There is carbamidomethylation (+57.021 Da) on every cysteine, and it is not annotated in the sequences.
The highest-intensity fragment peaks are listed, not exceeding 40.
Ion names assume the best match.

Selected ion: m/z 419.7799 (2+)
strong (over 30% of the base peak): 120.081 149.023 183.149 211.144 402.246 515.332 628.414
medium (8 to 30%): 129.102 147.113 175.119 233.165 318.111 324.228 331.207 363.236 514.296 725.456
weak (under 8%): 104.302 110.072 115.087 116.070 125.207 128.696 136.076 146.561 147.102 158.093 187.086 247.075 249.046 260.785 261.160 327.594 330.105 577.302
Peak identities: 175.119 y(1), 331.207 y(3), 402.246 y(4), 515.332 y(5), 628.414 y(6), 363.236 y(7) 2+, 211.144 b(2), 324.228 b(3), 158.093 y(1)-NH3, 183.149 a(2)
Rank 1: LPLLAVGR (prob. 0.99)
PTMs: none
Monoisotopic mass: 837.5436 Da
Share of listed intensity explained: 55%
Backbone bonds with an ion: 6 of 7
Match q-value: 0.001
Source protein: Dynein heavy chain (CHLRE_01g021950v5, A0A2K3E6A9)
Location: 7325-7332
Organism: Chlamydomonas reinhardtii
Measured neutral mass: 837.545 Da
Order taken from the database: V6-G7

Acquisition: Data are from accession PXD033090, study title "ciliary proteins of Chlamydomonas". Sample from Chlamydomonas reinhardtii. Sample conditions: strain: 21gr (CC-1690, mt+); genotype: wild type; material: cilia. Proteins were subjected to digestion with trypsin. Data were collected with HCD fragmentation on Q Exactive HF.